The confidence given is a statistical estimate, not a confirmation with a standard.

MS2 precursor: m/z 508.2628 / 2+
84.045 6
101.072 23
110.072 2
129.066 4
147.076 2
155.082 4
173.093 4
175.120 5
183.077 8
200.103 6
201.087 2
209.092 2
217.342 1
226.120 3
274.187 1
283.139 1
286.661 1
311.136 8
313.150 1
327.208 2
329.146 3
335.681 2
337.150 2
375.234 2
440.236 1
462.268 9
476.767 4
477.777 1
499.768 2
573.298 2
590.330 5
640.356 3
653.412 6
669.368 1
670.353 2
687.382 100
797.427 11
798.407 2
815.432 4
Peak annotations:
| m/z | ion |
|---|---|
| 687.38 | y6 |
| 101.07 | immonium Q |
| 797.43 | y7-H2O |
| 462.27 | y4 |
| 311.14 | b3-H2O |
| 183.08 | b2-H2O |
| 200.10 | int AQ |
| 84.05 | immonium E-H2O |
| 590.33 | y5 |
| 175.12 | y1 |
| 173.09 | a2 |
| 815.43 | y7 |
| 329.15 | b3 |
| 226.12 | int QP |
| 335.68 | y6-NH3++ |
| 798.41 | y7-NH3 |
| 375.23 | y3 |
| 670.35 | y6-NH3 |
| 573.30 | y5-NH3 |
| 201.09 | b2 |
| 274.19 | y2 |
| 286.66 | y5-H2O++ |
| 313.15 | int PQS |
| 669.37 | y6-H2O |
Best hit: EAQPQSTVR, near certain
PTMs: none | Calculated monoisotopic mass: 1014.5094 Da | Intensity explained: 85% | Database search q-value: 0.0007 | Organism: Homo sapiens | Stretches of unproven order: E1-A2

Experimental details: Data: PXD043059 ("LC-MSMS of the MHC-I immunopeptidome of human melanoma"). The origin of the sample is Homo sapiens. Undigested sample; no protease applied. The instrument in this experiment was orbitrap.